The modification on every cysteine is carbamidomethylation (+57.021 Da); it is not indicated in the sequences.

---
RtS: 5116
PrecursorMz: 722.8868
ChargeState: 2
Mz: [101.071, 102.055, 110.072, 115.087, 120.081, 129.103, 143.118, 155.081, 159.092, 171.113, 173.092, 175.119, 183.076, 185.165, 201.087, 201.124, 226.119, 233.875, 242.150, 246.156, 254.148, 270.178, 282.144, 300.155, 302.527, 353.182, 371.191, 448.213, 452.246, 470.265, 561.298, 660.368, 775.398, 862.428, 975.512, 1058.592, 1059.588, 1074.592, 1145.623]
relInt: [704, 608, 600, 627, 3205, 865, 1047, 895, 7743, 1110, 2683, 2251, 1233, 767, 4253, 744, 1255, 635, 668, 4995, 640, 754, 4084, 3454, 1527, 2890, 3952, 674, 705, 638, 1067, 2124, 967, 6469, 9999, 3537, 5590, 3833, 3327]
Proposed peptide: EAVAVLSDVLSDAR
ID confidence: very strong
Formula: C61H105N17O23; Calculated mass: 1443.7569 Da; Mass error: +1.5 ppm; Bond coverage: 11 of 13; Neutral mass: 1443.759 Da; Order not fixed by the main ion series: E1-A2, S11-D12
Ion assignments:
102.06	a1
143.12	int. AV-CO
171.11	int. AV
173.09	a2
175.12	y1
183.08	b2-H2O
201.09	b2
201.12	int. LS
242.15	int. AVA
246.16	y2
282.14	b3-H2O
300.16	b3
353.18	b4-H2O
371.19	b4
448.21	y4
452.25	b5-H2O
470.27	b5
561.30	y5
660.37	y6
775.40	y7
862.43	y8
975.51	y9
1074.59	y10
1145.62	y11

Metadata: The sample under study is from Microbacterium sp. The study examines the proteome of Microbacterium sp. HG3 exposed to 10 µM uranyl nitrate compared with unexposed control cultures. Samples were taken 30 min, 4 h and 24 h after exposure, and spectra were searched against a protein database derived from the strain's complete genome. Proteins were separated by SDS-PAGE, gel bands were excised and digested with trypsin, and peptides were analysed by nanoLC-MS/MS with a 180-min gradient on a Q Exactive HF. Sample details: strain: HG3. Protein cleavage by trypsin. Instrument | Q Exactive HF.